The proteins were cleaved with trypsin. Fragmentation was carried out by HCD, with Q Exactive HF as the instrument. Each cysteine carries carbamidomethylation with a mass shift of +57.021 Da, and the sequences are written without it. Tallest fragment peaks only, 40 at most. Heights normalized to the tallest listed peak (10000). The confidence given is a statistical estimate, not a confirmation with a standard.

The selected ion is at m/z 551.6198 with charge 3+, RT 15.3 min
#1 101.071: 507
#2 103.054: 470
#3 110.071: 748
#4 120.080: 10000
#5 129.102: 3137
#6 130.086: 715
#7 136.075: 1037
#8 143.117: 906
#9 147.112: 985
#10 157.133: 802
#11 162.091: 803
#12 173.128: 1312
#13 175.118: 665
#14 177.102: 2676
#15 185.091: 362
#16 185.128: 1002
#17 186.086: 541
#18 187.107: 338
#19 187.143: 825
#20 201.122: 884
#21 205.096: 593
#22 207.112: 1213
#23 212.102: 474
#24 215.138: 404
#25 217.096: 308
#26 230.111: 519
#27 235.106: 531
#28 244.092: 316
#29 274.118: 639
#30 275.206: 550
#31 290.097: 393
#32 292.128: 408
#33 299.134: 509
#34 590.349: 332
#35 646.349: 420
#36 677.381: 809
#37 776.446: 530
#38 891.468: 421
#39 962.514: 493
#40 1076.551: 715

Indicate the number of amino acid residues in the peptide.
Peptide length = 16 residues.

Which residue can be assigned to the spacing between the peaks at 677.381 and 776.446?
The observed gap, 99.065, agrees with the residue mass of valine (V), 99.068.

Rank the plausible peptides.
FSGATINADVSSDLKK
Estimated probability: 99%

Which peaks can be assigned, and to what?
  120.08 imm. F
  129.10 y1-H2O
  130.09 y1-NH3
  147.11 y1
  186.09 internal-NA
  187.11 internal-VS
  187.14 internal-TI-CO
  207.11 a2
  212.10 internal-GAT-H2O
  215.14 internal-TI
  217.10 b2-H2O
  230.11 internal-GAT
  235.11 b2
  274.12 b3-H2O
  275.21 y2
  290.10 internal-SSD
  292.13 b3
  590.35 y5
  677.38 y6
  776.45 y7
  891.47 y8
  962.51 y9
  1076.55 y10

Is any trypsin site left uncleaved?
1 missed, following K15.

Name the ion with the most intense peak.
m/z 120.080 is identified as imm. F, representing the immonium ion of phenylalanine.

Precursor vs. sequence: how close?
Error in ppm: -2.5 (calculated m/z 551.6212).

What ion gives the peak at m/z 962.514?
The peak at m/z 962.514 is assigned to y9, which represents the last 9 residues (ADVSSDLKK), charge 1+.